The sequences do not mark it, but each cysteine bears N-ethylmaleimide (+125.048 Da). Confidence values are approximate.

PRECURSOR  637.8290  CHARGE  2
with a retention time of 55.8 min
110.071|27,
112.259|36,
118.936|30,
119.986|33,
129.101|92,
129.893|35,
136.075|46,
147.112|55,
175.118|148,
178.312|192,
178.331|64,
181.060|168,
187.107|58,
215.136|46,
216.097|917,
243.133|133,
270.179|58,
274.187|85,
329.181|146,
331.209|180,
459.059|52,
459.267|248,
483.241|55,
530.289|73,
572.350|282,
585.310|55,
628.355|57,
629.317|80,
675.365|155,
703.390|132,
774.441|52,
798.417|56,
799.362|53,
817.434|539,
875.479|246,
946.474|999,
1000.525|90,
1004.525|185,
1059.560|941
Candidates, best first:
- SQIENMIQGVR (prob. 0.99)
PTMs: none
Matched intensity: 73%
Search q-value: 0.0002
Precursor neutral mass: 1273.643 Da
Order not fixed by the main ion series: S1-Q2
Labelled peaks: 175.12 = y1, 216.10 = b2, 243.13 = int. IE, 274.19 = y2, 329.18 = b3, 331.21 = y3, 459.27 = y4, 530.29 = y9++, 572.35 = y5, 585.31 = y10-H2O++, 629.32 = p-NH3++, 703.39 = y6, 799.36 = b7-NH3, 817.43 = y7, 946.47 = y8, 1059.56 = y9

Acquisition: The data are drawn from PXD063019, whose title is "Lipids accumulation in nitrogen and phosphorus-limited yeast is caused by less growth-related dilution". Species in the dataset: Yarrowia lipolytica and Rhodotorula toruloides. Conditions of this sample: strain: IFO0880; material: cells; method: label-free data-dependent acquisition, Orbitrap Fusion Lumos. The proteins had been digested by trypsin. Fragmentation = HCD.